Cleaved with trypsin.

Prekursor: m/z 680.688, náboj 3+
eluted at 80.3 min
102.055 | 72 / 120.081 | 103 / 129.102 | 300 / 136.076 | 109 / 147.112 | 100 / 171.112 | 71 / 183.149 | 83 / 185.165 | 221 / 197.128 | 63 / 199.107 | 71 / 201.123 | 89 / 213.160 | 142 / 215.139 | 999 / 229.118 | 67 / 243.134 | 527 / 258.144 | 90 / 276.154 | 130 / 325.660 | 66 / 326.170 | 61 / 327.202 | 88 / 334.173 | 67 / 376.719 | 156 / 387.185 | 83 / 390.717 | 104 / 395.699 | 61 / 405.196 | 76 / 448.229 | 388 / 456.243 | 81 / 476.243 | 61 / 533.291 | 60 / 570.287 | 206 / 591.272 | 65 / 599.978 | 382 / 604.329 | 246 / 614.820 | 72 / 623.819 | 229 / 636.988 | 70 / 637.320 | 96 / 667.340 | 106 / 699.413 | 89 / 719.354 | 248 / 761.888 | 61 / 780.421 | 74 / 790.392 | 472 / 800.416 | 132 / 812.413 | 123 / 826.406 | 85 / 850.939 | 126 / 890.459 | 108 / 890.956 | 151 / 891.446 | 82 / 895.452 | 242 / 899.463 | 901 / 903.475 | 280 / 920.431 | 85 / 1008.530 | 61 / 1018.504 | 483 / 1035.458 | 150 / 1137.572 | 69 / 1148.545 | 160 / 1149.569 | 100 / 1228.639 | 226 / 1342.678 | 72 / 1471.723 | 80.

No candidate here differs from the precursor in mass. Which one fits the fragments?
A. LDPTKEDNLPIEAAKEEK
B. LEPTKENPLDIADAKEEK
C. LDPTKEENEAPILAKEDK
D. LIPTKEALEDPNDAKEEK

B

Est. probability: 99%
Identified fragments: a2 215.139, y16 2+ 899.463, b2 243.134, y9 1018.504, y7 790.392, y16 3+ 599.978, y1-H2O 129.102, y8 903.475, y6 719.354, y5 604.329, y11 1228.639, internal PTKEN 570.287, y16-NH3 2+ 890.956, y14 2+ 800.416, y2 276.154, y15 2+ 850.939, b7 812.413, y16-H2O 2+ 890.459, internal PTKENP 667.340, y1 147.112, y2-H2O 258.144, internal LD-CO 201.123, internal PTK 327.202, y3-H2O 387.185, b8-H2O 891.446, internal EPTK 456.243, y13 1471.723, y3 405.196, immonium E 102.055, y11 2+ 614.820, y12 1342.678, internal PT-CO 171.112, internal PT 199.107, b10 1137.572, internal LD 229.118, y7 2+ 395.699, internal PLD 326.170, y4 533.291